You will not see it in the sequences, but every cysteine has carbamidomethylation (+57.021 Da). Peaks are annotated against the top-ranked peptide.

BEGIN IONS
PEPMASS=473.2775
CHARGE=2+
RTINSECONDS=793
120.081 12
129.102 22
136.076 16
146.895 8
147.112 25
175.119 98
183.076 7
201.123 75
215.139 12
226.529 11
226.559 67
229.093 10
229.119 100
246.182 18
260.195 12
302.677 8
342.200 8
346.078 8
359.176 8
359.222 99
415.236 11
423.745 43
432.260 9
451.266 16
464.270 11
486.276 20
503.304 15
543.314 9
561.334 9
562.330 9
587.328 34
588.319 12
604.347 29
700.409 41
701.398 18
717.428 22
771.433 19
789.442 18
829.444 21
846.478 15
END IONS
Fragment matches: y1 = 175.119, a2 = 201.123, internal LT = 215.139, b2 = 229.119, y5^2+ = 302.677, b3 = 342.200, y6^2+ = 359.222, y3-NH3 = 415.236, y7^2+ = 423.745, y3 = 432.260, precursor-H2O^2+ = 464.270, y4-NH3 = 486.276, y4 = 503.304, y5-NH3 = 587.328, y5 = 604.347, y6-NH3 = 700.409, y6 = 717.428, b7 = 771.433, y7-NH3 = 829.444, y7 = 846.478
Top hit: VELTATRR - 0.99
PTMs: none | Theoretical neutral mass: 944.5403 Da | Error: +0.1 ppm | Intensity explained: 69% | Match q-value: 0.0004 | From protein: Glycoside hydrolase family 92 protein (FOMPIDRAFT_62080, S8F5G2) | Protein positions: 139-146 | Residues whose order the peaks leave open: T6-R7

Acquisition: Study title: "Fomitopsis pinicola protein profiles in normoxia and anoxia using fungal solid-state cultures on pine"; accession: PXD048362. Source species: Fomitopsis pinicola. The proteins were cleaved with trypsin. Mass spectrometer: Orbitrap Exploris 480.